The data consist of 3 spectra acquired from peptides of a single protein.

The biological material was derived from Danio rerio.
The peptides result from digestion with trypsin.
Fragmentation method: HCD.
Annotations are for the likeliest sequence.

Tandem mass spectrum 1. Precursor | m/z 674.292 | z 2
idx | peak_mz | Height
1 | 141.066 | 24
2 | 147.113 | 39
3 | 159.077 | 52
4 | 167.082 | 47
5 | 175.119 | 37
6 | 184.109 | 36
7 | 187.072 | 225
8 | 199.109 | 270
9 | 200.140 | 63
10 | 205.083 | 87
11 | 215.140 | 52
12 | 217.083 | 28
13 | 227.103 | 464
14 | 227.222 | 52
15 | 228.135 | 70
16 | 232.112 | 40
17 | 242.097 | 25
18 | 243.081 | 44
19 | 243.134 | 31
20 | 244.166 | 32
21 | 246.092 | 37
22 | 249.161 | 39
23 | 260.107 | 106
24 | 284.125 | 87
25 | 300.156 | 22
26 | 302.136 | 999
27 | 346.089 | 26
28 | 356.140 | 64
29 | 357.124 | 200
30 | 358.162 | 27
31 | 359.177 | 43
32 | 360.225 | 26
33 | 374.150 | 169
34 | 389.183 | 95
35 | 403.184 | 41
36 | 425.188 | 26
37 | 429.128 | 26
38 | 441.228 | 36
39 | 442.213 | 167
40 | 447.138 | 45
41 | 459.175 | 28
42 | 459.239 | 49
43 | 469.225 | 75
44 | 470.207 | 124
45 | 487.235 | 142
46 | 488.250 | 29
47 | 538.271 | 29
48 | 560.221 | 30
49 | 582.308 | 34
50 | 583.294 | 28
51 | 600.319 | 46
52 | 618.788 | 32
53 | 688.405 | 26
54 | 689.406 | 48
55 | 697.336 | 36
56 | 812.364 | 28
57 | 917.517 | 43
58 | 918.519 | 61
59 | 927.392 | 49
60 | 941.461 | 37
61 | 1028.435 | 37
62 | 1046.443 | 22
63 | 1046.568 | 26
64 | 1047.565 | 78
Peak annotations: y2 = 205.083, y3 = 302.136, y4 = 403.184, b2 = 260.107, b3 = 374.150, b4 = 487.235, b5 = 600.319, b9 = 1046.443, y2-H2O = 187.072, y3-H2O = 284.125, b2-H2O = 242.097, b2-NH3 = 243.081, b3-H2O = 356.140, b3-NH3 = 357.124, b4-H2O = 469.225, b4-NH3 = 470.207, b5-H2O = 582.308, b5-NH3 = 583.294, b6-H2O = 697.336, b7-H2O = 812.364, b8-H2O = 927.392, b9-H2O = 1028.435, a2 = 232.112, a4 = 459.239, internal TP = 199.109, internal NI-CO = 200.140, internal DT = 217.083, internal PE = 227.103, internal NI = 228.135, internal MN = 246.092, internal DDD = 346.089, internal MNI = 359.177, internal DDDT = 447.138, internal IDDD = 459.175
Putative peptide: QMNIIDDDTPEG, probability 99%

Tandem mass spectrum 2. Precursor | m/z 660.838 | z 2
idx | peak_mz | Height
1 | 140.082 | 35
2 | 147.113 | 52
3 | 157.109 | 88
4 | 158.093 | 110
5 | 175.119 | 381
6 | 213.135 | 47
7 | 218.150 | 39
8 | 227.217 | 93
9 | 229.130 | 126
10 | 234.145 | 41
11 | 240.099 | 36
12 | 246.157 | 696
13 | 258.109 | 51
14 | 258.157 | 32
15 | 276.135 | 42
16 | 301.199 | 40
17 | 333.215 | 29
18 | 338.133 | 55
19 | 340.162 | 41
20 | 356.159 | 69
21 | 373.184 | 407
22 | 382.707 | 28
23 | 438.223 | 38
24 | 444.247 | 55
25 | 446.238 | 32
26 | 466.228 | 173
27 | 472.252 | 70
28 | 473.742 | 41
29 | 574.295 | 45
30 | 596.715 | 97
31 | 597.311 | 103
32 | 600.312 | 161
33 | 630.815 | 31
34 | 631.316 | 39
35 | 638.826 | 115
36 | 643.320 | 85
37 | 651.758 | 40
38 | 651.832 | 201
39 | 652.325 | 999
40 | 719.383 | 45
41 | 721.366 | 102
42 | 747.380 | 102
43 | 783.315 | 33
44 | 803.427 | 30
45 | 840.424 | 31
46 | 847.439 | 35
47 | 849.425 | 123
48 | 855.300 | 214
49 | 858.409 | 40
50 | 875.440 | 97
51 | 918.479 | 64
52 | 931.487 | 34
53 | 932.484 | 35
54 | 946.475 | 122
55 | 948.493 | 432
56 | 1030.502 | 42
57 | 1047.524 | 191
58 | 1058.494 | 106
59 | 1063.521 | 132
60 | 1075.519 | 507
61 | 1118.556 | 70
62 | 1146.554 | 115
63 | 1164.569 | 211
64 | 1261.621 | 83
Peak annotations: y1 = 175.119, y2 = 246.157, y4 = 446.238, y5 = 574.295, y6 = 721.366, y7 = 849.425, y8 = 948.493, y9 = 1063.521, y10 = 1164.569, b2 = 258.157, b3 = 373.184, b4 = 472.252, b5 = 600.312, b6 = 747.380, b7 = 875.440, b7(2+) = 438.223, b8 = 946.475, b8(2+) = 473.742, b9 = 1075.519, b10 = 1146.554, y1-H2O = 157.109, y1-NH3 = 158.093, y2-NH3 = 229.130, b3-NH3 = 356.159, b7-NH3 = 858.409, b9-NH3 = 1058.494, a6 = 719.383, a7 = 847.439, a8 = 918.479, a9 = 1047.524, a10 = 1118.556, p-H2O(2+) = 651.832, p-NH3(2+) = 652.325, internal QF = 276.135
Putative peptide: RTDVQFQAEAR, probability 99%

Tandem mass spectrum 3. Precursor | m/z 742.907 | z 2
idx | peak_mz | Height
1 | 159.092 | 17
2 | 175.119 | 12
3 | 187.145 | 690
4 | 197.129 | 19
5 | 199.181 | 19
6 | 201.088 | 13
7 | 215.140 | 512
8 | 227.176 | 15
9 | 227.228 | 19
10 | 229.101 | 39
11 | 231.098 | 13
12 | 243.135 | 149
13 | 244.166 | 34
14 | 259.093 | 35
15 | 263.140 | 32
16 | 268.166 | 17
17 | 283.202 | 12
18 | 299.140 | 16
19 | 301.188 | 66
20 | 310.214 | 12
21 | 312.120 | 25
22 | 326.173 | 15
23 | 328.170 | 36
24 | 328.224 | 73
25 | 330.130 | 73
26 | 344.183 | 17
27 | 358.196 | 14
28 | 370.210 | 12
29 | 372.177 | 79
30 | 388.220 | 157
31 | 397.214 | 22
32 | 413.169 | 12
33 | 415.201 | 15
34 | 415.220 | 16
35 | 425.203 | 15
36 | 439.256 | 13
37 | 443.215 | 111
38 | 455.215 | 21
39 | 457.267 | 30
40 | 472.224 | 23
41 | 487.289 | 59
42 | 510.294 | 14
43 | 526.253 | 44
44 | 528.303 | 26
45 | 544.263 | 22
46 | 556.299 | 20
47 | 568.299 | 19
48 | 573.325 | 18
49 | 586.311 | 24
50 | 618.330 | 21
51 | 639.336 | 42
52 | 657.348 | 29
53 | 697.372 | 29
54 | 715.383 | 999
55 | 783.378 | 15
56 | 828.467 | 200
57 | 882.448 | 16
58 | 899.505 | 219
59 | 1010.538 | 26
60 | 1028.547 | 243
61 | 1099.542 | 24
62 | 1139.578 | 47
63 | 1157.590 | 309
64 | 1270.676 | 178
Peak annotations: y2 = 244.166, y3 = 301.188, y4 = 388.220, y5 = 487.289, y6 = 618.330, y7 = 715.383, y7(2+) = 358.196, y8 = 828.467, y9 = 899.505, y10 = 1028.547, y11 = 1157.590, y12 = 1270.676, b2 = 215.140, b3 = 328.224, b4 = 457.267, b5 = 586.311, b6 = 657.348, y4-H2O = 370.210, y7-H2O = 697.372, y10-H2O = 1010.538, y11-H2O = 1139.578, b2-H2O = 197.129, b3-H2O = 310.214, b4-H2O = 439.256, b5-H2O = 568.299, b6-H2O = 639.336, a2 = 187.145, internal II-CO = 199.181, internal EA = 201.088, internal II = 227.176, internal PM = 229.101, internal EE-CO = 231.098, internal IE = 243.135, internal EE = 259.093, internal EEA-H2O = 312.120, internal PMV = 328.170, internal EEA = 330.130, internal IEE = 372.177, internal PMVS = 415.201, internal IEEA = 443.215, internal PMVSG = 472.224
Putative peptide: TIIEEAIPMVSGPK, probability 99%

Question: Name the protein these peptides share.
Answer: Vitellogenin 7 precursor (vtg7, A3KMS4).

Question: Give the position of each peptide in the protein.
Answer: TIIEEAIPMVSGPK (746-759), RTDVQFQAEAR (838-848), QMNIIDDDTPEG (1039-1050).

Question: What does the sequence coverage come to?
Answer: They cover 3% of the protein, 37 of its 1358 residues.